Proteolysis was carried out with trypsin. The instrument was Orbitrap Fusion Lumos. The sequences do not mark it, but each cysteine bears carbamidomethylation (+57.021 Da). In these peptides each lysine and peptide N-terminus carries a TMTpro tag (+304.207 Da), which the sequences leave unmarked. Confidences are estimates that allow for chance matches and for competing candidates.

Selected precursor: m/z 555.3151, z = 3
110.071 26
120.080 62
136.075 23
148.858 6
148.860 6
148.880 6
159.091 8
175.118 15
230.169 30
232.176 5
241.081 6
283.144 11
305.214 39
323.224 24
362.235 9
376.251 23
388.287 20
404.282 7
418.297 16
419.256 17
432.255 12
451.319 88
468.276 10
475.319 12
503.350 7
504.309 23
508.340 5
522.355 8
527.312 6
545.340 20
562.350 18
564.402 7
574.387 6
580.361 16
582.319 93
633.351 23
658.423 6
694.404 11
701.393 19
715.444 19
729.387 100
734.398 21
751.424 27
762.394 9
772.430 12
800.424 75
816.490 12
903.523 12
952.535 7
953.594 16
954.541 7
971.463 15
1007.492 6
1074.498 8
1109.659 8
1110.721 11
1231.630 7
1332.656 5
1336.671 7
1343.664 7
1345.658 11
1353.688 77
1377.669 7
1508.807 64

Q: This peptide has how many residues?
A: The peptide has 10 residues.

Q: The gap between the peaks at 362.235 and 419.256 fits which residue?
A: The residue mass of glycine (G) is 57.021, which matches the gap of 57.021.

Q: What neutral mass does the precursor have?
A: 1662.923 Da [(m/z − 1.00728) × 3].

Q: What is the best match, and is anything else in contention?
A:
1. GGYFALGNEK 99%

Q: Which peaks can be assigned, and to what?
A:
- imm. F, 120.08
- imm. Y, 136.08
- intact tag, 305.21
- b1, 362.24
- b2, 419.26
- y1, 451.32
- y6(2+), 468.28
- y2-H2O, 562.35
- y2, 580.36
- b3, 582.32
- y3, 694.40
- a4, 701.39
- b4, 729.39
- y4-NH3, 734.40
- y4, 751.42
- a5, 772.43
- b5, 800.42

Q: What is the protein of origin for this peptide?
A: U3 small nucleolar RNA-associated protein 18 homolog (Utp18, Q5SSI6), residues 529 to 538.